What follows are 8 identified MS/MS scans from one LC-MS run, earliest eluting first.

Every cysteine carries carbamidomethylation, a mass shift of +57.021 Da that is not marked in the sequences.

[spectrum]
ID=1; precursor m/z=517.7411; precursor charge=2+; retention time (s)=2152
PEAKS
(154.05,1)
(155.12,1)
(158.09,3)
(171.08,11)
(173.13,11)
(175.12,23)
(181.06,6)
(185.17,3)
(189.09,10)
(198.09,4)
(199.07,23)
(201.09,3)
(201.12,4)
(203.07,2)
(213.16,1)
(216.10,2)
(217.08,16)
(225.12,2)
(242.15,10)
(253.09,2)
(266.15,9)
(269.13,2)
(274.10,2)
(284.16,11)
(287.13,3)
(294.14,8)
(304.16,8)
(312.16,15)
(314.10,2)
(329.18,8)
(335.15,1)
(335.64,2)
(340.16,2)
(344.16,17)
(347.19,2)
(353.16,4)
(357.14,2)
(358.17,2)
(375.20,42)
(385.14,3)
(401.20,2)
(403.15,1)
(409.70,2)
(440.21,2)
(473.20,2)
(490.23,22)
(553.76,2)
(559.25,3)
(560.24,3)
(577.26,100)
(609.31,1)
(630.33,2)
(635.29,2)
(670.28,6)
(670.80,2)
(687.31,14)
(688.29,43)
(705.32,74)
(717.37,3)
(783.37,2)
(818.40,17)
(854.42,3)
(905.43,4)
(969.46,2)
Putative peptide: ESIQSDAER, almost certain, 99%
Calculated monoisotopic mass: 1033.4676 Da
Error: +0.0 ppm
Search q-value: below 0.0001
Source protein: Excalibur calcium-binding domain-containing protein (SPO2968, Q5LP81)
Residues: 189-197
Ion assignments: 158.09 is y(1)-NH3; 173.13 is SI-CO internal; 175.12 is y(1); 189.09 is a(2); 198.09 is QS-H2O internal; 199.07 is b(2)-H2O; 201.09 is AE internal; 201.12 is SI internal; 203.07 is SD internal; 216.10 is QS internal; 217.08 is b(2); 242.15 is IQ internal; 274.10 is SDA internal; 287.13 is y(2)-NH3; 304.16 is y(2); 312.16 is b(3)-H2O; 329.18 is SIQ internal; 344.16 is y(6)-H2O++; 353.16 is y(6)++; 358.17 is y(3)-NH3; 375.20 is y(3); 403.15 is SDAE internal; 409.70 is y(7)++; 440.21 is b(4)-H2O; 473.20 is y(4)-NH3; 490.23 is y(4); 559.25 is y(5)-H2O; 560.24 is y(5)-NH3; 577.26 is y(5); 687.31 is y(6)-H2O; 688.29 is y(6)-NH3; 705.32 is y(6); 818.40 is y(7); 905.43 is y(8)
Probable co-eluting peptide: VLAYHDHSGAGAQAR (3+), giving 213.16 is b(2); 630.33 is y(7); 717.37 is y(8); 854.42 is y(9); 969.46 is y(10)

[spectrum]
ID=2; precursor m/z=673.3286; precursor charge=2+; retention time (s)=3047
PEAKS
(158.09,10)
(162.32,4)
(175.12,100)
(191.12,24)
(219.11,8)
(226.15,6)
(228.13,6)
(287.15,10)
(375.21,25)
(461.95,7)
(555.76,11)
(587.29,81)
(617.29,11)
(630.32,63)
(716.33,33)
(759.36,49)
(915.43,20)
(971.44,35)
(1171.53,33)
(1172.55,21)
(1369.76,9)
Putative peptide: AFRPDEPGVSDR, highly likely, 90%
Calculated monoisotopic mass: 1344.6422 Da
Error: +0.3 ppm
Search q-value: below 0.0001
Source protein: ATPase, MoxR family (SPO0139, Q5LWU6)
Residues: 243-254
Ion assignments: 158.09 is y(1)-NH3; 175.12 is y(1); 191.12 is a(2); 219.11 is b(2); 375.21 is b(3); 555.76 is y(10)-NH3++; 587.29 is b(5); 630.32 is y(6); 716.33 is b(6); 759.36 is y(7); 971.44 is y(9); 1171.53 is b(11)

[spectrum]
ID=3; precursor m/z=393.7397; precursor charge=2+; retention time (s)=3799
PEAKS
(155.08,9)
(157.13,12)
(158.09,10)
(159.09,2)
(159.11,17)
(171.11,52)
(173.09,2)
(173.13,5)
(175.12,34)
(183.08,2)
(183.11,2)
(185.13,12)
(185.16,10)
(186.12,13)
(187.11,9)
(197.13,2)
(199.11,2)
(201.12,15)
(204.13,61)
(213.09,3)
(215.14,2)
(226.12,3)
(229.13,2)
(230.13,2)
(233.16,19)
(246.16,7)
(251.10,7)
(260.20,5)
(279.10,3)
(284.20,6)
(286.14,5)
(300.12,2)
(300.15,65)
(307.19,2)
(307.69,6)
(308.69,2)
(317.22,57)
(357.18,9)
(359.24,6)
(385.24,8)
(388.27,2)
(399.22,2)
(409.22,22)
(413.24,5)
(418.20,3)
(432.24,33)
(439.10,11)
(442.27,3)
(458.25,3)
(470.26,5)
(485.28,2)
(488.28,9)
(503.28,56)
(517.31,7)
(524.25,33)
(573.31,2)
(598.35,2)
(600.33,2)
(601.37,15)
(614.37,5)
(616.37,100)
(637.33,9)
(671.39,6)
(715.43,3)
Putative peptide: AVLADLGK, almost certain, 99%
Calculated monoisotopic mass: 785.4647 Da
Error: +0.2 ppm
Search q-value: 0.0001
Source protein: 2-polyprenylphenol 6-hydroxylase (ubiB, Q5LWU1)
Residues: 443-450
Ion assignments: 157.13 is LA-CO internal; 171.11 is b(2); 185.13 is LA internal; 186.12 is y(2)-H2O; 187.11 is y(2)-NH3; 204.13 is y(2); 284.20 is b(3); 286.14 is DLG internal; 300.15 is LAD internal; 308.69 is y(6)++; 317.22 is y(3); 357.18 is ADLG internal; 399.22 is VLAD internal; 413.24 is LADL internal; 432.24 is y(4); 470.26 is b(5); 503.28 is y(5); 598.35 is y(6)-H2O; 616.37 is y(6); 715.43 is y(7)

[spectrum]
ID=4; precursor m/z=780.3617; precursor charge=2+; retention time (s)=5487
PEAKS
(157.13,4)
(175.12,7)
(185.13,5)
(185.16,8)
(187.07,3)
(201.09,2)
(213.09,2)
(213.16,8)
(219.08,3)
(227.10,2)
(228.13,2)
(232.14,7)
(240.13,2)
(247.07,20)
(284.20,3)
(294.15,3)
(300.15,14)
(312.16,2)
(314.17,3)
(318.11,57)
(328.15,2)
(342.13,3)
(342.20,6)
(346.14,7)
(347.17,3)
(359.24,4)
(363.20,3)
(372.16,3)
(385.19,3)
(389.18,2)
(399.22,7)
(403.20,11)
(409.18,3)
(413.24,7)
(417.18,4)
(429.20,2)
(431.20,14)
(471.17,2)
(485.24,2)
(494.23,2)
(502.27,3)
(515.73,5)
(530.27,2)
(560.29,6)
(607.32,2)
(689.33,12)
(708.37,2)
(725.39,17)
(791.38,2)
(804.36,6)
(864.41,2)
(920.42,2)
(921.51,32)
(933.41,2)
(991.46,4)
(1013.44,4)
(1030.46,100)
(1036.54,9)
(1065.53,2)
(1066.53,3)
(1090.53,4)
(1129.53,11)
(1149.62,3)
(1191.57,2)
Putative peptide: MDALVPEDEWQAR, almost certain, 99%
Calculated monoisotopic mass: 1558.7086 Da
Error: +0.2 ppm
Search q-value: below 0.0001
Source protein: Dihydroxy-acid dehydratase, putative (SPO2410, Q5LQS8)
Residues: 531-543
Ion assignments: 157.13 is AL-CO internal; 175.12 is y(1); 185.13 is AL internal; 185.16 is LV-CO internal; 187.07 is DA internal; 213.16 is LV internal; 219.08 is a(2); 227.10 is PE internal; 247.07 is b(2); 284.20 is ALV internal; 300.15 is DAL internal; 318.11 is b(3); 342.13 is PED internal; 399.22 is DALV internal; 403.20 is a(4); 431.20 is b(4); 471.17 is PEDE internal; 502.27 is a(5); 515.73 is y(8)++; 530.27 is b(5); 560.29 is y(4); 689.33 is y(5); 804.36 is y(6); 933.41 is y(7); 1013.44 is y(8)-NH3; 1030.46 is y(8); 1129.53 is y(9)
Probable co-eluting peptide: AGFDTSGQSVLFDGR (2+), giving 232.14 is y(2); 347.17 is y(3); 494.23 is y(4); 607.32 is y(5); 1065.53 is y(10)

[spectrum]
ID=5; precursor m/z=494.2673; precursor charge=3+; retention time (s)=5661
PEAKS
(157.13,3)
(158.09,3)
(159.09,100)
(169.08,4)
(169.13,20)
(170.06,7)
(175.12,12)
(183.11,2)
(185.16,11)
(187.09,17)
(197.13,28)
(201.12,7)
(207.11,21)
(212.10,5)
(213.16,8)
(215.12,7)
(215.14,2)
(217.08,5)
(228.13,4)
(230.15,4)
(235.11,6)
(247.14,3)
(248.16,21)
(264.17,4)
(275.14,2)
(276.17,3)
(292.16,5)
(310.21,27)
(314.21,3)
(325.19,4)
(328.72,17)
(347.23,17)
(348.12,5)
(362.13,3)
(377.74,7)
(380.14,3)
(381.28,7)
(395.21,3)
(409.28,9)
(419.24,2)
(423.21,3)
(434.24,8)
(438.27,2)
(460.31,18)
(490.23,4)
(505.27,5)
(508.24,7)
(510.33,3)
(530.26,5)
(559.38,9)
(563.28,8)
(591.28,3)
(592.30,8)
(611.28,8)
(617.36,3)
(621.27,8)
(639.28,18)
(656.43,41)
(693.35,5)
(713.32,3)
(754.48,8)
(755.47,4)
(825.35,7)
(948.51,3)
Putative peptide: KYSEMWPVIVTK, almost certain, 99%
Calculated monoisotopic mass: 1479.7796 Da
Error: +0.3 ppm
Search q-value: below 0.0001
Source protein: Ferredoxin (SPO1419, Q5LTJ5)
Residues: 72-83
Ion assignments: 159.09 is immonium W; 169.13 is PV-CO internal; 183.11 is VT-H2O internal; 185.16 is VI-CO internal; 197.13 is PV internal; 201.12 is VT internal; 213.16 is VI internal; 217.08 is SE internal; 230.15 is y(2)-H2O; 248.16 is y(2); 264.17 is a(2); 275.14 is b(2)-NH3; 292.16 is b(2); 310.21 is PVI internal; 314.21 is IVT internal; 328.72 is y(6)++; 347.23 is y(3); 348.12 is SEM internal; 362.13 is YSE-H2O internal; 380.14 is YSE internal; 409.28 is PVIV internal; 460.31 is y(4); 490.23 is b(4)-H2O; 508.24 is b(4); 510.33 is PVIVT internal; 559.38 is y(5); 611.28 is a(5); 621.27 is b(5)-H2O; 639.28 is b(5); 656.43 is y(6); 825.35 is b(6)

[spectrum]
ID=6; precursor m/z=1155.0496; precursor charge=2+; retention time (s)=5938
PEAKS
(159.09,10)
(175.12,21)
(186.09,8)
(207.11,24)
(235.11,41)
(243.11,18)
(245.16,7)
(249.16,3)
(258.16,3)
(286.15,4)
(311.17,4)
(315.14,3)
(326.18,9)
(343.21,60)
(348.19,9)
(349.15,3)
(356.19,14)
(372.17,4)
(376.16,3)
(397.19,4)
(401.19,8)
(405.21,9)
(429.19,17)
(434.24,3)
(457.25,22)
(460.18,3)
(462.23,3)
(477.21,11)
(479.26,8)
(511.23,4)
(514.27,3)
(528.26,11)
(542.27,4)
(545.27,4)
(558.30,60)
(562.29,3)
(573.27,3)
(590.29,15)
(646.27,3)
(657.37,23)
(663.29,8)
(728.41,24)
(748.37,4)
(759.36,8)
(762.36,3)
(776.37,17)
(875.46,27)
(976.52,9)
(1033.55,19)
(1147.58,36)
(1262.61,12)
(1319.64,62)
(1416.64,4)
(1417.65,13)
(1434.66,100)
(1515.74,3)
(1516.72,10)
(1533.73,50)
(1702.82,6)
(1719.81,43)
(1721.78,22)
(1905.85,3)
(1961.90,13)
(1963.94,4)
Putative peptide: AYIGGQWVDGDNGTFAVTNPAR, almost certain, 99%
Calculated monoisotopic mass: 2308.0873 Da
Error: -1.1 ppm
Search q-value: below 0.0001
Source protein: Succinate-semialdehyde dehydrogenase (gabD-2, Q5LN84)
Residues: 34-55
Ion assignments: 159.09 is immonium W; 175.12 is y(1); 186.09 is GQ internal; 207.11 is a(2); 235.11 is b(2); 243.11 is GGQ internal; 258.16 is WV-CO internal; 286.15 is WV internal; 315.14 is QW internal; 326.18 is y(3)-NH3; 343.21 is y(3); 348.19 is b(3); 356.19 is IGGQ internal; 372.17 is GQW internal; 405.21 is b(4); 429.19 is GGQW internal; 434.24 is a(5); 457.25 is y(4); 462.23 is b(5); 558.30 is y(5); 573.27 is b(6)-NH3; 590.29 is b(6); 657.37 is y(6); 728.41 is y(7); 748.37 is a(7); 776.37 is b(7); 875.46 is y(8); 976.52 is y(9); 1033.55 is y(10); 1147.58 is y(11); 1262.61 is y(12); 1319.64 is y(13); 1417.65 is y(14)-NH3; 1533.73 is y(15); 1719.81 is y(16); 1961.90 is y(19)

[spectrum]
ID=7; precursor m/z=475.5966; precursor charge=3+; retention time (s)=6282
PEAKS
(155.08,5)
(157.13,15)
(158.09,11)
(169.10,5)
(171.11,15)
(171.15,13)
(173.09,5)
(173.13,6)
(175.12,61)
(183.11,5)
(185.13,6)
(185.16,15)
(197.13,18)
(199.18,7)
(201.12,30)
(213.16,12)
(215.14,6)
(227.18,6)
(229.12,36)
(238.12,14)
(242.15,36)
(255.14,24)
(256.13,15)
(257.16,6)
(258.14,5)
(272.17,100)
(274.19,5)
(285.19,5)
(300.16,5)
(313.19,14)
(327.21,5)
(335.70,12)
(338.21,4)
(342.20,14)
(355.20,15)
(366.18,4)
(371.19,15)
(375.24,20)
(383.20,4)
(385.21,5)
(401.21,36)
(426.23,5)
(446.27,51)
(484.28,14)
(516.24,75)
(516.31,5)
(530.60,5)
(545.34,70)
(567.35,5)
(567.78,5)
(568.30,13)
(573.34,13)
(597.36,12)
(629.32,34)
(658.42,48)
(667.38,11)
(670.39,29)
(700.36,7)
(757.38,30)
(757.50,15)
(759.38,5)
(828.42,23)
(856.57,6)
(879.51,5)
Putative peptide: AAVELLAGALDEPR, almost certain, 99%
Calculated monoisotopic mass: 1423.7671 Da
Error: +0.6 ppm
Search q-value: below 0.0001
Source protein: GAF domain protein (SPO2715, Q5LPY1)
Residues: 168-181
Ion assignments: 157.13 is LA-CO internal; 158.09 is y(1)-NH3; 171.11 is AV internal; 175.12 is y(1); 185.13 is LA internal; 199.18 is LL-CO internal; 201.12 is VE-CO internal; 227.18 is LL internal; 229.12 is VE internal; 242.15 is b(3); 255.14 is y(2)-NH3; 272.17 is y(2); 300.16 is AVE internal; 342.20 is VEL internal; 371.19 is b(4); 383.20 is y(3)-H2O; 401.21 is y(3); 484.28 is b(5); 516.24 is y(4); 597.36 is b(6); 629.32 is y(5); 700.36 is y(6); 757.38 is y(7); 828.42 is y(8)
Probable co-eluting peptide: AGIAPSAVVLVATVR (3+), giving 274.19 is y(2); 313.19 is b(4); 375.24 is y(3); 446.27 is y(4); 545.34 is y(5); 658.42 is y(6); 667.38 is b(8)

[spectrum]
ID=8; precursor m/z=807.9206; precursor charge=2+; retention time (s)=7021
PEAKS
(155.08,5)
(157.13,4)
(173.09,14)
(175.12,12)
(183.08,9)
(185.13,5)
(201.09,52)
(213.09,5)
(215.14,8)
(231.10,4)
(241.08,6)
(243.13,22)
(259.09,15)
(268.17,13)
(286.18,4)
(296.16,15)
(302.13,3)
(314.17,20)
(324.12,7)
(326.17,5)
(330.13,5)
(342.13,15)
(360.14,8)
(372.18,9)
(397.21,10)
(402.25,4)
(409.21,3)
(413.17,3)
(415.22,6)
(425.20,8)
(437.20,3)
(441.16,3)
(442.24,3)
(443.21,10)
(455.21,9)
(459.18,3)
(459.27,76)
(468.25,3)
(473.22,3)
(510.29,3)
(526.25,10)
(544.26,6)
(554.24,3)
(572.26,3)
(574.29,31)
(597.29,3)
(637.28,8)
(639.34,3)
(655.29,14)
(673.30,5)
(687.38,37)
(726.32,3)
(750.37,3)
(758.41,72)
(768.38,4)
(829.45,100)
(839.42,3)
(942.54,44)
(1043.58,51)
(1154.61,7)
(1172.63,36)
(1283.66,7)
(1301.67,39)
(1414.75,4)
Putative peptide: EAIEETLAALDGGGLR, almost certain, 99%
Calculated monoisotopic mass: 1613.8261 Da
Error: +0.4 ppm
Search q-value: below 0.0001
Source protein: 2,3,4,5-tetrahydropyridine-2,6-dicarboxylate N-succinyltransferase (dapD, Q5LN75)
Residues: 30-45
Ion assignments: 157.13 is AI-CO internal; 173.09 is a(2); 175.12 is y(1); 183.08 is b(2)-H2O; 185.13 is AI internal; 201.09 is b(2); 213.09 is ET-H2O internal; 215.14 is TL internal; 231.10 is ET internal; 241.08 is EE-H2O internal; 243.13 is IE internal; 259.09 is EE internal; 286.18 is a(3); 296.16 is b(3)-H2O; 314.17 is b(3); 342.13 is EET-H2O internal; 360.14 is EET internal; 372.18 is IEE internal; 402.25 is y(4); 415.22 is a(4); 425.20 is b(4)-H2O; 442.24 is y(5)-NH3; 443.21 is b(4); 459.27 is y(5); 473.22 is IEET internal; 544.26 is a(5); 554.24 is b(5)-H2O; 572.26 is b(5); 574.29 is y(6); 655.29 is b(6)-H2O; 673.30 is b(6); 687.38 is y(7); 758.41 is y(8); 768.38 is b(7)-H2O; 829.45 is y(9); 839.42 is b(8)-H2O; 942.54 is y(10); 1043.58 is y(11); 1154.61 is y(12)-H2O; 1172.63 is y(12); 1283.66 is y(13)-H2O; 1301.67 is y(13); 1414.75 is y(14)

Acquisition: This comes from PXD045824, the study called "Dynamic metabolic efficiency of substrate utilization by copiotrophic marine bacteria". Organisms in this study: Alteromonas macleodii and Ruegeria pomeroyi DSS-3. Digestion was done with trypsin. The instrument was Orbitrap Fusion.